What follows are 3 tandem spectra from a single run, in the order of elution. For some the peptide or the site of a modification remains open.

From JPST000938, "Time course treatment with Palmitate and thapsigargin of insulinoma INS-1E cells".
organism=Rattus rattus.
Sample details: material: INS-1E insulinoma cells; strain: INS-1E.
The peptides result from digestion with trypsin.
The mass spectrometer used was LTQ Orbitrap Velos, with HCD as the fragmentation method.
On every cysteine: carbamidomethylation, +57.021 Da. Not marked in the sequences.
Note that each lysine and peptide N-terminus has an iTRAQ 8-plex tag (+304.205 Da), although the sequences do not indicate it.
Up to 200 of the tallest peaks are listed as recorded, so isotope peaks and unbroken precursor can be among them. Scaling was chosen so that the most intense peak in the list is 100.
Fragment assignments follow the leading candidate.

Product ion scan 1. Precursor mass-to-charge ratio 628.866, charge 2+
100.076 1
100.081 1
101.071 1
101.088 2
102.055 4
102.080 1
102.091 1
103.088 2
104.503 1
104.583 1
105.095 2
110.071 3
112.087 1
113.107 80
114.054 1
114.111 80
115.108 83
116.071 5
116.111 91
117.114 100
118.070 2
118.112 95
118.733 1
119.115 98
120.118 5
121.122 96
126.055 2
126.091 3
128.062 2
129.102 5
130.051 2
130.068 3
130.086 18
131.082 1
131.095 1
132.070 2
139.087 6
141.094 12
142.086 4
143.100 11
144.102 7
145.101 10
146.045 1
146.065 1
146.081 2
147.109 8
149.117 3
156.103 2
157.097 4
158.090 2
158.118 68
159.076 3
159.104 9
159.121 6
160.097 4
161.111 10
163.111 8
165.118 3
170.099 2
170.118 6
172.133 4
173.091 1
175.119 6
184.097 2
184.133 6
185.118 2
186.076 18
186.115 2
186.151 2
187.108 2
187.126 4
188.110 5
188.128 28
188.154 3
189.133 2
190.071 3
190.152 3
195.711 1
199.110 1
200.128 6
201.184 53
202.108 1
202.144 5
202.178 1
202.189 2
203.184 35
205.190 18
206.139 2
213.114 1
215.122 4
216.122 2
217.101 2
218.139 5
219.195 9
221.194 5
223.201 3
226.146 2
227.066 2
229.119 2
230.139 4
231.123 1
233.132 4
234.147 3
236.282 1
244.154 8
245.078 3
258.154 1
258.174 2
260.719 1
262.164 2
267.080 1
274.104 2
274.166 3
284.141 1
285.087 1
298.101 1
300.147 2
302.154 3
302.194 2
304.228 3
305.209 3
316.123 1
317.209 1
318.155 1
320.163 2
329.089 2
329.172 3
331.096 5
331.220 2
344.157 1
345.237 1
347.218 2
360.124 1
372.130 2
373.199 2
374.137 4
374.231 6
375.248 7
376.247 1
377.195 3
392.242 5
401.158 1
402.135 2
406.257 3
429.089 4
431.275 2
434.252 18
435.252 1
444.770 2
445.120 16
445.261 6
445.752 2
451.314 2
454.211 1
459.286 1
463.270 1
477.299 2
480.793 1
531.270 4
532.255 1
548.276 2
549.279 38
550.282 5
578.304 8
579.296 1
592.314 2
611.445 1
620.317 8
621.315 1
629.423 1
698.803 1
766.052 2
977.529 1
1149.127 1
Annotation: no ion series assigned
Best hit: no confident match

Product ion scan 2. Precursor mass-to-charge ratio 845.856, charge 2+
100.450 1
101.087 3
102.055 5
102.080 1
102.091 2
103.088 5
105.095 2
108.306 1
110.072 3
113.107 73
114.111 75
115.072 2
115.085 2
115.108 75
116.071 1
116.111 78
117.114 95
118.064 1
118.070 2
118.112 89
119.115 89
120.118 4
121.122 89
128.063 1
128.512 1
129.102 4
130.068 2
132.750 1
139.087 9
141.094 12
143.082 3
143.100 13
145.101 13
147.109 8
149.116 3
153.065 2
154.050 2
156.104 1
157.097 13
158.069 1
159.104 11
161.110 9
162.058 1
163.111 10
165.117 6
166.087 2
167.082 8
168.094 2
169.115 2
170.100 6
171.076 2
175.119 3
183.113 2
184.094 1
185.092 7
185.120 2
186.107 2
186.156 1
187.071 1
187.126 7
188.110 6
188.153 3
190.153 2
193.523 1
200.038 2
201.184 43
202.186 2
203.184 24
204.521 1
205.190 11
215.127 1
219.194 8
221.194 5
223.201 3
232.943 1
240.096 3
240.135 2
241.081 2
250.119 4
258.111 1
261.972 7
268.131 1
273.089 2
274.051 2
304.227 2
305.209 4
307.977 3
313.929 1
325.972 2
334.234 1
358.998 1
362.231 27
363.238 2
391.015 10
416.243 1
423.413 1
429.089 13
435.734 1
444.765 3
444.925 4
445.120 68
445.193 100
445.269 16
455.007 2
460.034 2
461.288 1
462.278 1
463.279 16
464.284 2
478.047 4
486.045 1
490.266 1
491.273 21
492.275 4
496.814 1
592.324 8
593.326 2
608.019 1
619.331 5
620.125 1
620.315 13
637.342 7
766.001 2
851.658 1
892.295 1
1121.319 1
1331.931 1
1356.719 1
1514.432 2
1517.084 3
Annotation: no ion series assigned
Best hit: not identified

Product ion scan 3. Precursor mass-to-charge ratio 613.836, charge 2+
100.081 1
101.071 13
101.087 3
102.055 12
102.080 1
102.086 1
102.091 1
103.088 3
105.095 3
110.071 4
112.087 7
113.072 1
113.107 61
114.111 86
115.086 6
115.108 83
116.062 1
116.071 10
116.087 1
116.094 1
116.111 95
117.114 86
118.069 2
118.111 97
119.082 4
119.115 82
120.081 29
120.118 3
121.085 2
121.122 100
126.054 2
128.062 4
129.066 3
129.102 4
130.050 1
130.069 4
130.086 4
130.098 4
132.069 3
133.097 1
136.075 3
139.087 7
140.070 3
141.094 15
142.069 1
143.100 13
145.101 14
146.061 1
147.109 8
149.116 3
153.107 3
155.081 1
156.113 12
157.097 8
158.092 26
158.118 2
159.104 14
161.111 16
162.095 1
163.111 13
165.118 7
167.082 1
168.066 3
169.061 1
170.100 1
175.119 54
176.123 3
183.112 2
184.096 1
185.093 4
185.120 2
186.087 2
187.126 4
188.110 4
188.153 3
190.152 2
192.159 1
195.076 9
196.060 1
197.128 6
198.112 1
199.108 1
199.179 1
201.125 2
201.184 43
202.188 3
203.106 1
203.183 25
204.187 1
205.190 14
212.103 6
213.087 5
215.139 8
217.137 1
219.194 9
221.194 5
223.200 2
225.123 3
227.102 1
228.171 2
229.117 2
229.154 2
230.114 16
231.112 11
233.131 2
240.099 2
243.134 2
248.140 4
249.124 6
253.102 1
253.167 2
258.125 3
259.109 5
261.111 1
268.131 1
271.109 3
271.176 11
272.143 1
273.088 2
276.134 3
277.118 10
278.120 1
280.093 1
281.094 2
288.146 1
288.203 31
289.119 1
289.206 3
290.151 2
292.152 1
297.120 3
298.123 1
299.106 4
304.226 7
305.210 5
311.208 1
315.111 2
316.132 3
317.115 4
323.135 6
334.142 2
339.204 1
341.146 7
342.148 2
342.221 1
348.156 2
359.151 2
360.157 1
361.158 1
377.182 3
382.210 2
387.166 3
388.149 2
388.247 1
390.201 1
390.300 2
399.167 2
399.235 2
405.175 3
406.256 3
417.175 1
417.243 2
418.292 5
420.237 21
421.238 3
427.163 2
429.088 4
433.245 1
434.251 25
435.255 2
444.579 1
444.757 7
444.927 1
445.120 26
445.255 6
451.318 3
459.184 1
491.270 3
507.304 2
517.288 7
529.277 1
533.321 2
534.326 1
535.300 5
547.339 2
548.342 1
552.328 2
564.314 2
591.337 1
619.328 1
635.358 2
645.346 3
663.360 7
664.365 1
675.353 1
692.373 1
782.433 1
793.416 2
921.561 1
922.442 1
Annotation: 175.12 y1 +R | 288.20 y2 +L | 417.24 y3 +E | 564.31 y4 +F | 692.37 y5 +Q | 793.42 y6 +T | 434.25 b1 +E | 535.30 b2 +T | 663.36 b3 +Q | 158.09 y1-NH3 | 271.18 y2-NH3 | 399.24 y3-H2O | 517.29 b2-H2O | 645.35 b3-H2O | 922.44 b5-NH3 | 406.26 a1 | 507.30 a2 | 377.18 int. TQF | 387.17 int. QFE-H2O | 390.20 int. FEL | 405.18 int. QFE | 101.07 imm(Q) | 102.06 imm(E) | 112.09 imm(R-NH3) | 305.21 tag ion | 113.11 tag reporter | 114.11 tag reporter | 115.11 tag reporter | 116.11 tag reporter | 117.11 tag reporter | 118.11 tag reporter | 119.12 tag reporter | 120.12 tag reporter | 121.12 tag reporter | 176.12 y1 isotope | 289.21 y2 isotope | 435.26 b1 isotope | 664.37 b3 isotope
Best hit: ETQFELR
Reliability: medium